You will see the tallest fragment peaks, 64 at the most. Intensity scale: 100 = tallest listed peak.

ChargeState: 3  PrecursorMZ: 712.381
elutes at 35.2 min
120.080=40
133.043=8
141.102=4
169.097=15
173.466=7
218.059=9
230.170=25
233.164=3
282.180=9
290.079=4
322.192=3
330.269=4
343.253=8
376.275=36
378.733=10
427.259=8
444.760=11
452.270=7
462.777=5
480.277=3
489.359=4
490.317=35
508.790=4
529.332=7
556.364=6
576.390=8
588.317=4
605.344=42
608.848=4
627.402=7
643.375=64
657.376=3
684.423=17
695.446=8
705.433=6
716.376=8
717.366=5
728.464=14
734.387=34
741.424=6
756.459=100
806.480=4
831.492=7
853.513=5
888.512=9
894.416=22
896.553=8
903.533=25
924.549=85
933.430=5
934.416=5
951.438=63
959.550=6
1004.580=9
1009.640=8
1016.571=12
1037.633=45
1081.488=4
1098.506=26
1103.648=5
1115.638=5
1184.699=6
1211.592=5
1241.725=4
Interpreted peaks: 376.275: y(1) +K(+229.16), 490.317: y(2) +N, 605.344: y(3) +N(+0.98), 734.387: y(4) +E, 894.416: y(5) +C(+57.02), 951.438: y(6) +G, 1098.506: y(7) +F, 1211.592: y(8) +L, 343.253: b(1) +(+229.16)-L, 529.332: b(2) +W, 643.375: b(3) +N, 756.459: b(4) +L, 853.513: b(5) +P, 924.549: b(6) +A, 1037.633: b(7) +L, 1184.699: b(8) +F, 1241.725: b(9) +G, 588.317: y(3)-NH3, 716.376: y(4)-H2O, 717.366: y(4)-NH3, 933.430: y(6)-H2O, 934.416: y(6)-NH3, 1081.488: y(7)-NH3, 728.464: a(4), 896.553: a(6), 1009.640: a(7), 141.102: int(PA-CO), 169.097: int(PA), 218.059: int(GC(+57.02)), 282.180: int(LPA), 290.079: int(C(+57.02)E), 120.080: immonium F, 133.043: immonium C(cam), 230.170: whole tag
Ranking:
#1 (+229.16)-LWNLPALFGC(+57.02)EN(+0.98)NK(+229.16) - 98%
Mods: a TMT 6/10/11-plex tag on the N-terminus, carbamidomethylation on C10, deamidation on N12 and a TMT 6/10/11-plex tag on K14 | Calculated monoisotopic mass: 2134.1287 Da | Explained intensity: 78% | Backbone bonds with an ion: 13 of 13 | Residues whose order the peaks leave open: none

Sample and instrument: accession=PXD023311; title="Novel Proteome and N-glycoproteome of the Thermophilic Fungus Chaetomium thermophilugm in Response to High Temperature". The sample derives from Thermochaetoides thermophila. Proteins were subjected to digestion with trypsin. Setup: Q Exactive Plus, HCD.